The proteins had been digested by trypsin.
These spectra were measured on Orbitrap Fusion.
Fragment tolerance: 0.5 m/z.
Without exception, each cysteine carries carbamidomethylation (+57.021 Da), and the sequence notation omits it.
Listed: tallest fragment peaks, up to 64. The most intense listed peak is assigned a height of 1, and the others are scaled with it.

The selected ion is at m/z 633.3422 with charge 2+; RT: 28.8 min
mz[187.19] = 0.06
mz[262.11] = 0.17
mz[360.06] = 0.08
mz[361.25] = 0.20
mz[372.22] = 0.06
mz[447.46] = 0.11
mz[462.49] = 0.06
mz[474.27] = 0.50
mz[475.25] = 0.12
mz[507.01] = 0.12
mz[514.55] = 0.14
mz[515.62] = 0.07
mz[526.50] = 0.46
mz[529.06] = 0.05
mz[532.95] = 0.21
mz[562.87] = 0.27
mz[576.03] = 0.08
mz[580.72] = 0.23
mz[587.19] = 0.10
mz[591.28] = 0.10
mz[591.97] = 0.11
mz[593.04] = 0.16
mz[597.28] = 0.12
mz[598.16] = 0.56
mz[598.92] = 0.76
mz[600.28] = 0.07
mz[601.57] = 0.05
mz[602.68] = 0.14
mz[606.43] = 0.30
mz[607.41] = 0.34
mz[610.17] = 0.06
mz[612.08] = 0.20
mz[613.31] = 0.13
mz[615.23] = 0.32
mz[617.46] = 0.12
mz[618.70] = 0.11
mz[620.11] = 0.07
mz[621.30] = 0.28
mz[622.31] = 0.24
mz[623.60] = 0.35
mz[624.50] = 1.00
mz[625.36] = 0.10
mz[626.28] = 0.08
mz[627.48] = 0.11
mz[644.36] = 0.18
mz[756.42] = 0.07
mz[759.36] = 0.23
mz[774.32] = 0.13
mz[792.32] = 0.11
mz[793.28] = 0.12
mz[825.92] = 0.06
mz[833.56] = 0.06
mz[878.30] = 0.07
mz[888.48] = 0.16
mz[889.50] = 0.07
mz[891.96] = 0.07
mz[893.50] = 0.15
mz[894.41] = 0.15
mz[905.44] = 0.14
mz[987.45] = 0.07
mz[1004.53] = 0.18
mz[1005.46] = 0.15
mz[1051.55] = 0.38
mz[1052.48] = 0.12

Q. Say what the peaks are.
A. 187.19 -> a2; 262.11 -> y2; 361.25 -> y3; 474.27 -> y4; 475.25 -> y4 isotope; 526.50 -> y9++; 624.50 -> precursor-H2O++; 644.36 -> y6; 759.36 -> y7; 774.32 -> b7-H2O; 792.32 -> b7; 888.48 -> y8; 889.50 -> y8 isotope; 905.44 -> b8; 1004.53 -> b9; 1051.55 -> y9; 1052.48 -> y9 isotope

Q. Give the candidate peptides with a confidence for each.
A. LTYEDGILVSR
Probability correct: 0.99